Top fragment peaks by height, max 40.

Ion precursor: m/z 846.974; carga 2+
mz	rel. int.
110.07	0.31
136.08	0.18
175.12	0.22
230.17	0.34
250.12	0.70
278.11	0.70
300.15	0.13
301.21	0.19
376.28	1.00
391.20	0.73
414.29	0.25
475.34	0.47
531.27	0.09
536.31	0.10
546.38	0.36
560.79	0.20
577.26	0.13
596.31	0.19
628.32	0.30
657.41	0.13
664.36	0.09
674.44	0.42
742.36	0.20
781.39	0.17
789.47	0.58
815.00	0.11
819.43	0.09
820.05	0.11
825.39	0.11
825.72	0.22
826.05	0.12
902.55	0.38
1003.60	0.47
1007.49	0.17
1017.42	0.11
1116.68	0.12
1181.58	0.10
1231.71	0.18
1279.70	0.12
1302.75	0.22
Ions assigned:
mz,ion
376.28,y1 +K(+229.16)
475.34,y2 +V
546.38,y3 +A
674.44,y4 +Q
789.47,y5 +D
902.55,y6 +L
1003.60,y7 +T
1116.68,y8 +L
1231.71,y9 +D
1302.75,y10 +A
278.11,b2 +NY
391.20,b3 +L
577.26,b5 +AD
657.41,y4-NH3
250.12,a2
300.15,int. LAD
136.08,imm(Y)
230.17,whole tag
Putative IDs: {"NYLADLTLDQAVK(+229.16)": "99%"}
Modifications: a TMT 6/10/11-plex tag on K13
Elemental formula: C73[13C]4H126N17[15N]O24
Species: Oceanidesulfovibrio marinus
Residues whose order the peaks leave open: N1-Y2

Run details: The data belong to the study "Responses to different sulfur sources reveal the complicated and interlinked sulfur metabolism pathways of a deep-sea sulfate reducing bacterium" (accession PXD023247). Source organism: Oceanidesulfovibrio marinus. Sample details: run type: fraction series; strain: CS1; material: cells. Protease: trypsin. Mass spectrometer: Q Exactive Plus. Fragmentation method: HCD.